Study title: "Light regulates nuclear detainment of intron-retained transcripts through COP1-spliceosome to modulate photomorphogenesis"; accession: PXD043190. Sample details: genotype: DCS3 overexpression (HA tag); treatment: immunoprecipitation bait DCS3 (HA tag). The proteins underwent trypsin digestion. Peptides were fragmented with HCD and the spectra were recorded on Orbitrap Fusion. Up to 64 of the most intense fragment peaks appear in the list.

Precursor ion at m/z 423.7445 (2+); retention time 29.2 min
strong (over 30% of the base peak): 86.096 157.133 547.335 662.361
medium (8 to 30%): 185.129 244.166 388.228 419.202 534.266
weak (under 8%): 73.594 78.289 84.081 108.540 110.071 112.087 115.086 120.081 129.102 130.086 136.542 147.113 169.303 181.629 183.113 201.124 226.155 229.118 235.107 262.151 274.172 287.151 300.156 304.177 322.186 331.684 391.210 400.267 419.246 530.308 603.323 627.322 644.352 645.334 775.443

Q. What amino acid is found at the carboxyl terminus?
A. K, lysine.

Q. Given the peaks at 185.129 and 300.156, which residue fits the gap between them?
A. The spacing comes out at 115.027. That corresponds to aspartate (D), residue mass 115.027.

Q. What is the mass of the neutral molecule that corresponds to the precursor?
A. 845.474 Da, found by subtracting 1.00728 from the m/z and multiplying the difference by 2.

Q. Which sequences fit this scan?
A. ALDFRPK
ID confidence: 99%

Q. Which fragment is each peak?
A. 157.133 a2, 662.361 y5, 86.096 immonium L/I, 547.335 y4, 185.129 b2, 419.202 DFR internal, 388.228 y6++, 244.166 y2, 304.177 FR internal, 645.334 y5-NH3, 775.443 y6, 400.267 y3, 530.308 y4-NH3, 229.118 LD internal, 84.081 immonium K-NH3, 129.102 y1-H2O, 147.113 y1, 274.172 y4++, 300.156 b3, 120.081 immonium F, 201.124 LD-CO internal, 644.352 y5-H2O, 112.087 immonium R-NH3, 130.086 y1-NH3, 226.155 y2-H2O, 331.684 y5++, 603.323 b5